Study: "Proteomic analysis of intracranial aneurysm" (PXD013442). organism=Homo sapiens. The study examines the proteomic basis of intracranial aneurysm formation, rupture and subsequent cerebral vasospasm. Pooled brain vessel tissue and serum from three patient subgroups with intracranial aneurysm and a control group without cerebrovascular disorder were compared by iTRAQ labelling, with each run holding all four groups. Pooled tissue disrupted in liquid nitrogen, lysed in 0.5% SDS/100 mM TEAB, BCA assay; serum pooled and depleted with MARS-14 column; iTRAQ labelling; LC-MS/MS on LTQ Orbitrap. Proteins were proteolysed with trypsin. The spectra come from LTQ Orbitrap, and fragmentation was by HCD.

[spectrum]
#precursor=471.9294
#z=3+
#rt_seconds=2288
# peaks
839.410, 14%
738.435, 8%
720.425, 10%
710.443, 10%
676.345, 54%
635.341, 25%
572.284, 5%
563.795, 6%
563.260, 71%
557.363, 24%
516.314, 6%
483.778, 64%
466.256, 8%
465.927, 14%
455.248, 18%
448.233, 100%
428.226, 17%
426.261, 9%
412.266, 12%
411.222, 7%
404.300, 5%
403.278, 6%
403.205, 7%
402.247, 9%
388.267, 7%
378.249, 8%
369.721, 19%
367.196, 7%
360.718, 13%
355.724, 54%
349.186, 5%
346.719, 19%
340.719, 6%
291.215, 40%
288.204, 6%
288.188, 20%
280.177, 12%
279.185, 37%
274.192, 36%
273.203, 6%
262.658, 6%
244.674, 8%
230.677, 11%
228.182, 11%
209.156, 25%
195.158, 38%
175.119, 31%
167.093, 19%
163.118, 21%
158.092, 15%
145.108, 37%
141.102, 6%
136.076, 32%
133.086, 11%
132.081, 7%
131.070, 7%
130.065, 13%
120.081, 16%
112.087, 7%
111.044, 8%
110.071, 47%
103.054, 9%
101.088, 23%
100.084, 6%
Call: (itraq4)-K(itraq4)ASYLDC(cam)IR (99%)
Mods: an iTRAQ 4-plex tag on the N-terminus, an iTRAQ 4-plex tag on K1 and carbamidomethylation on C7 | Elemental formula: C56[13C]6H104N16[15N]2O17S | Theoretical neutral mass: 1412.7690 Da | Precursor error: -1.8 ppm | Cleavages seen: 8 of 8 | Protein match: Serotransferrin (TF, P02787) | Species: Homo sapiens | Order not fixed by the main ion series: none
Assignments: {"112.09": "Imm-R-17", "136.08": "Imm-Y", "145.11": "intact tag", "158.09": "y1-17", "175.12": "y1", "209.16": "b1^2", "244.67": "b2^2", "279.19": "b3-18^2", "288.19": "b3^2", "288.20": "y2", "360.72": "b4-18^2", "369.72": "b4^2", "426.26": "b5^2", "448.23": "y3", "465.93": "prec-18^3", "466.26": "prec-17^3", "483.78": "b6^2", "557.36": "b3-18", "563.26": "y4", "563.80": "b7^2", "676.35": "y5", "710.44": "a4", "720.43": "b4-18", "738.44": "b4", "839.41": "y6"}